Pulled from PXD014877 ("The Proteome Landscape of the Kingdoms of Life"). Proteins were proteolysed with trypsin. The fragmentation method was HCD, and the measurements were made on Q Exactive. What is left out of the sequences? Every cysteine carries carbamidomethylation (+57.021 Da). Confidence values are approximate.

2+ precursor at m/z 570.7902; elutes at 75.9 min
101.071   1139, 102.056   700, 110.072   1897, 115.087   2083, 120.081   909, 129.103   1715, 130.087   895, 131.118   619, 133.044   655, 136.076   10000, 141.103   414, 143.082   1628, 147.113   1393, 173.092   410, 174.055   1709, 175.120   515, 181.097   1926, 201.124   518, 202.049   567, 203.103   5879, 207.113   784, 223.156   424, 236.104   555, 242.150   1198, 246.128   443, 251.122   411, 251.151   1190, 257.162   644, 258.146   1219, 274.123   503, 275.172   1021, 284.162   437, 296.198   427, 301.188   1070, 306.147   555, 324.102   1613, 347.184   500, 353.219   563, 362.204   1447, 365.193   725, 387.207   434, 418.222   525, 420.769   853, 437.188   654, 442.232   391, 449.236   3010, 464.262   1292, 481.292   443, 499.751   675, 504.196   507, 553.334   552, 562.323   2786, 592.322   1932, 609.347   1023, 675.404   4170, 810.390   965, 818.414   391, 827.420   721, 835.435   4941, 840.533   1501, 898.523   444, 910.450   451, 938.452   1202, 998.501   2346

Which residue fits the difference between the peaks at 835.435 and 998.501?
The two peaks differ by 163.066; this matches tyrosine (Y), residue mass 163.063.

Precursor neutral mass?
1139.566 Da, calculated as (m/z − 1.00728) × 2.

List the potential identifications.
AAYCLLSSQK
How sure: confident
Other possibilities: -

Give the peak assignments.
* 101.071 = immonium Q
* 115.087 = a_2
* 129.103 = y_1-H2O
* 130.087 = y_1-NH3
* 133.044 = immonium C(cam)
* 136.076 = immonium Y
* 143.082 = b_2
* 147.113 = y_1
* 201.124 = int. LS
* 246.128 = int. CL-CO
* 257.162 = y_2-H2O
* 258.146 = y_2-NH3
* 274.123 = int. CL
* 275.172 = y_2
* 306.147 = b_3
* 324.102 = int. YC
* 362.204 = y_3
* 387.207 = int. CLL
* 418.222 = y_7^2+
* 437.188 = int. YCL
* 449.236 = y_4
* 499.751 = y_8^2+
* 562.323 = y_5
* 675.404 = y_6
* 818.414 = y_7-NH3
* 835.435 = y_7
* 998.501 = y_8

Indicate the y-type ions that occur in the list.
y1, y2, y3, y4, y5, y6, y7 and y8.

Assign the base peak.
Assignment for m/z 136.076: immonium Y, i.e. the immonium ion of tyrosine.

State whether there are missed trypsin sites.
Zero.

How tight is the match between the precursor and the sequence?
The calculated m/z equals 570.7895; accordingly, the error equals +1.2 ppm.